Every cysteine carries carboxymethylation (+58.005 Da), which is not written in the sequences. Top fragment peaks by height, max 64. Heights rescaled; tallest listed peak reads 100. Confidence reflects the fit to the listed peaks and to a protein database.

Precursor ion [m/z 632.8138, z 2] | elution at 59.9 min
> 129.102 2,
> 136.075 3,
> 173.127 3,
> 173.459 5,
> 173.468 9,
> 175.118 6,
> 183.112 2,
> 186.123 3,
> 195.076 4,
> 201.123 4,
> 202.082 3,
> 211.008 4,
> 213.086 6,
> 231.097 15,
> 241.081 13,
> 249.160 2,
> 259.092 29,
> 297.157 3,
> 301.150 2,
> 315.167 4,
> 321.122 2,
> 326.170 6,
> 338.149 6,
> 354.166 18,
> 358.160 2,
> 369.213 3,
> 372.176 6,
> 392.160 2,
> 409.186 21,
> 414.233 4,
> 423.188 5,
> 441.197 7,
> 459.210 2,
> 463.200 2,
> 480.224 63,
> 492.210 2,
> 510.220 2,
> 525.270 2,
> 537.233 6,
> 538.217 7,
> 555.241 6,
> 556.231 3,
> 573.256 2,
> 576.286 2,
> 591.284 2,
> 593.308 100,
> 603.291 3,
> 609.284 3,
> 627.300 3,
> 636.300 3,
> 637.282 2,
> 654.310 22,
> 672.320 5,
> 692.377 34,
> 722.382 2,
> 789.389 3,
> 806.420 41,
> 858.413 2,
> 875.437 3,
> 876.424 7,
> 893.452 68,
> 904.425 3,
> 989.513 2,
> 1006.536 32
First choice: EELSNVLAAM[Dioxidation]R
Probability: 0.90
Runners-up: none close
PTMs: dioxidation on M10; Formula: C51H89N15O20S; Calculated monoisotopic mass: 1263.6129 Da; Mass error: +0.1 ppm; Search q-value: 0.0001; Organism: Sus scrofa; Neutral mass: 1263.613 Da; Residues whose order the peaks leave open: none
Peak labels:
mz,ion
593.31,y5
893.45,y8
480.22,y4
806.42,y7
692.38,y6
1006.54,y9
259.09,b2
654.31,b6-H2O
409.19,y3
354.17,b3-H2O
231.10,a2
241.08,b2-H2O
876.42,y8-NH3
441.20,b4-H2O
175.12,y1
555.24,b5-H2O
372.18,b3
338.15,y2
672.32,b6
201.12,LS internal
315.17,LSN internal
414.23,LSNV internal
173.13,LS-CO internal
875.44,y8-H2O
202.08,SN internal
556.23,b5-NH3
789.39,y7-NH3
297.16,y5 2+
459.21,b4
392.16,y3-NH3
301.15,SNV internal
576.29,y5-NH3
573.26,b5
183.11,LS-H2O internal
321.12,y2-NH3
463.20,y4-NH3
989.51,y9-NH3

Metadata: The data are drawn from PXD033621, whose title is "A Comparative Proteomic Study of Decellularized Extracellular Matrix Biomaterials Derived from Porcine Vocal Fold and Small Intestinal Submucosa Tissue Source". Origin (species): Sus scrofa. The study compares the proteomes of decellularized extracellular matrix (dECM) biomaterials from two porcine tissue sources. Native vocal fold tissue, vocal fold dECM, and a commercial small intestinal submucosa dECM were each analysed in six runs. The sample was digested using trypsin. The peptides were measured on Orbitrap Fusion.